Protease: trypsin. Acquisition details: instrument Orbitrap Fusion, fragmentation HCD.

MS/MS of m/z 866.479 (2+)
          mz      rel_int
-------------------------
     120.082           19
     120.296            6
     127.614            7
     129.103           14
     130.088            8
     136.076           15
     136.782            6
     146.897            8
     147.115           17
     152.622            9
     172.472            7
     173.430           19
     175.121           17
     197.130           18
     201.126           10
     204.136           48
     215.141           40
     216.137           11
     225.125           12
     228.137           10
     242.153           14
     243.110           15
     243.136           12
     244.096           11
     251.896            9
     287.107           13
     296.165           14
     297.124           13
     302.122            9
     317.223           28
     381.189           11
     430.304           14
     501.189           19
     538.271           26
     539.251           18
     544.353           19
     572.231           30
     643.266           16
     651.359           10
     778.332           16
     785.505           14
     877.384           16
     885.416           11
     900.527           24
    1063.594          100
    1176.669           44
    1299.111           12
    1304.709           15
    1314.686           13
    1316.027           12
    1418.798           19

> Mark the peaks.
147.115 y1 +K; 204.136 y2 +G; 317.223 y3 +L; 430.304 y4 +I; 544.353 y5 +N; 785.505 y7 +QL; 900.527 y8 +D; 1063.594 y9 +Y; 1176.669 y10 +I; 1304.709 y11 +Q; 1418.798 y12 +N; 243.136 b2 +EL; 129.103 y1-H2O; 130.088 y1-NH3; 225.125 b2-H2O; 296.165 b3-H2O; 538.271 b5-H2O; 539.251 b5-NH3; 651.359 b6-H2O; 215.141 a2; 228.137 int. LN; 242.153 int. QI; 243.110 int. NQ; 244.096 int. DQ; 136.076 Y immonium

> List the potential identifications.
ELANQIYDQLNILGK, probability 99%

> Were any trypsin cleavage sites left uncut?
Missed sites: 0.

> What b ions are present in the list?
b2.